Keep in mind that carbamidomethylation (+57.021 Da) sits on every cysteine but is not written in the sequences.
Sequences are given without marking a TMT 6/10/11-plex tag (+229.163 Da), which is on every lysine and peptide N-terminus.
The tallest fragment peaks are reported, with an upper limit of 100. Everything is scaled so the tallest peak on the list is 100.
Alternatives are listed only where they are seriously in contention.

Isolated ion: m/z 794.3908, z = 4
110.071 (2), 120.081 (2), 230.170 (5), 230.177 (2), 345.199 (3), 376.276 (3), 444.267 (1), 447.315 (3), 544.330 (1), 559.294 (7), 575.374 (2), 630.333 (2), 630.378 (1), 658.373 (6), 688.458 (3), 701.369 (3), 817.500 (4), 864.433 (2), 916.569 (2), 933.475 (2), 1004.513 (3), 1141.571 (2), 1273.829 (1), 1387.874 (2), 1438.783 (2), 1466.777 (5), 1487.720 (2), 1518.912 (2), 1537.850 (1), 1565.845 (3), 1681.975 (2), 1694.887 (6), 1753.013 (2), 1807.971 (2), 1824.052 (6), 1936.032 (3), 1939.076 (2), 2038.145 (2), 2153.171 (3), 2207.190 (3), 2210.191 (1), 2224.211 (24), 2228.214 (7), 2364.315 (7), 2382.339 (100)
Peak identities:
ion	m/z
y10	933.475
y11 +A	1004.513
y12 +H	1141.571
y16	1487.720
b4	544.330
b5 +N	658.373
a5	630.378
imm H	110.071
imm F	120.081
tag ion	230.170
Best hit: VGGTNPNGGSFEEVLSSTAHASAQSLAGGSR
Match confidence: possible
Other candidates: -
Observed mass: 3173.534 Da

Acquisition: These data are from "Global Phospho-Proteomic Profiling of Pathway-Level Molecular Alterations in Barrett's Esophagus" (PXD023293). Sample organism: Homo sapiens. Sample details: material: esophageal biopsy; multiplexed: Barrett's esophagus, paired adjacent normal and non-Barrett's control biopsies. Digest: trypsin. Instrument for these spectra: Q Exactive HF-X. The peak lists were processed by MaxQuant, which moves fragments of known charge to their 1+ m/z.